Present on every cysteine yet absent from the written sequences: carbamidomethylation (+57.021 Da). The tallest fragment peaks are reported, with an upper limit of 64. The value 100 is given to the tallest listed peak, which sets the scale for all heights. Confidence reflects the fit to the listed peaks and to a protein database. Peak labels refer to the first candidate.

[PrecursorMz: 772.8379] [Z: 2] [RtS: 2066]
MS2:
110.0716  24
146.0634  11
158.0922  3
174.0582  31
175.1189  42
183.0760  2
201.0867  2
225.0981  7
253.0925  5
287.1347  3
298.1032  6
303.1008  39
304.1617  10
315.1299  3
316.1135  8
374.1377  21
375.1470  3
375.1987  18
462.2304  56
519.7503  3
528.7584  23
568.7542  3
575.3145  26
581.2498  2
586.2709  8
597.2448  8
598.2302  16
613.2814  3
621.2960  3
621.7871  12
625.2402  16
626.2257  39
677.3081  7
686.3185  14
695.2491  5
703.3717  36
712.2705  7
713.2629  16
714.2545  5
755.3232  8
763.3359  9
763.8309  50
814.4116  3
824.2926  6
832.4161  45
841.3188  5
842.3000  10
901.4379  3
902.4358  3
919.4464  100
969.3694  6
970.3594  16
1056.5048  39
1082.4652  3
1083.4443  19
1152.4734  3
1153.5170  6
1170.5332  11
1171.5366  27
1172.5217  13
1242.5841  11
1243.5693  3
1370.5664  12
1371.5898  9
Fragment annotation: 175.1189 (y1+ +R); 304.1617 (y2+ +E); 375.1987 (y3+ +A); 462.2304 (y4+ +S); 575.3145 (y5+ +L); 703.3717 (y6+ +Q); 832.4161 (y7+ +E); 919.4464 (y8+ +S); 1056.5048 (y9+ +H); 528.7584 (y9++); 1170.5332 (y10+ +N); 621.2960 (y11++ +A); 626.2257 (b5+); 713.2629 (b6+ +S); 842.3000 (b7+ +E); 970.3594 (b8+ +Q); 1083.4443 (b9+ +L); 1370.5664 (b12+ +SAE); 158.0922 (y1-NH3+); 287.1347 (y2-NH3+); 814.4116 (y7-H2O+); 901.4379 (y8-H2O+); 519.7503 (y9-H2O++); 1153.5170 (y10-NH3+); 677.3081 (y12-NH3++); 695.2491 (b6-H2O+); 824.2926 (b7-H2O+); 1152.4734 (b10-H2O+); 763.8309 (prec-H2O++); 183.0760 (EA-H2O internal); 201.0867 (EA internal); 225.0981 (HS internal); 315.1299 (EAN internal); 110.0716 (immonium H); 902.4358 (y8-H2O+ isotope)
Proposed peptide: [Carbamyl]-MEANHSEQLSAER
ID confidence: 0.99
PTMs: carbamylation on the N-terminus
Theoretical neutral mass: 1543.6685 Da
Bonds covered: 11 of 12
Organism: Homo sapiens

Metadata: Sample from Homo sapiens. Digested with trypsin. Fragmentation was carried out by HCD.